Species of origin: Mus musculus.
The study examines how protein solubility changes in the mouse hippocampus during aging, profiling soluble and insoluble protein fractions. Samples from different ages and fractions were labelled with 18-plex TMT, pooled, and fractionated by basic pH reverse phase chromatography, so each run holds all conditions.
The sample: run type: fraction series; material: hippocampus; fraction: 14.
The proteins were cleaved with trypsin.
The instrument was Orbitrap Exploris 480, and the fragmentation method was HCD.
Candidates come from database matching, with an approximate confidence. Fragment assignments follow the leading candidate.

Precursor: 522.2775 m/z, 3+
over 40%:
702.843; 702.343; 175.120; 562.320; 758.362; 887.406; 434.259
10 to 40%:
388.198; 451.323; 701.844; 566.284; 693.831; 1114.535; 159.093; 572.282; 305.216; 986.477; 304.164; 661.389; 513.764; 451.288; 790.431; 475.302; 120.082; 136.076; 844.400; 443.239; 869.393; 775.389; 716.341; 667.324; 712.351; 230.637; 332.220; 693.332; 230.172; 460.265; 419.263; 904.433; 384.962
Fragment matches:
m/z 159.093: imm(W)
m/z 175.120: y1
m/z 230.637: y3^2+
m/z 304.164: y2
m/z 305.216: cleaved tag
m/z 388.198: y5^2+
m/z 434.259: b1
m/z 443.239: y3-NH3
m/z 460.265: y3
m/z 562.320: b2
m/z 566.284: y8^2+
m/z 572.282: y4-NH3
m/z 661.389: b3
m/z 758.362: y5-NH3
m/z 775.389: y5
m/z 790.431: b4
m/z 887.406: y6-NH3
m/z 904.433: y6
m/z 986.477: y7-NH3
m/z 1114.535: y8-NH3
Candidate peptides:
* (tmtpro)-EQVEWERER: very strong
Molecular formula: C61[13C]7H106N18[15N]2O22
Theoretical neutral mass: 1563.7966 Da
Share of listed intensity explained: 54%
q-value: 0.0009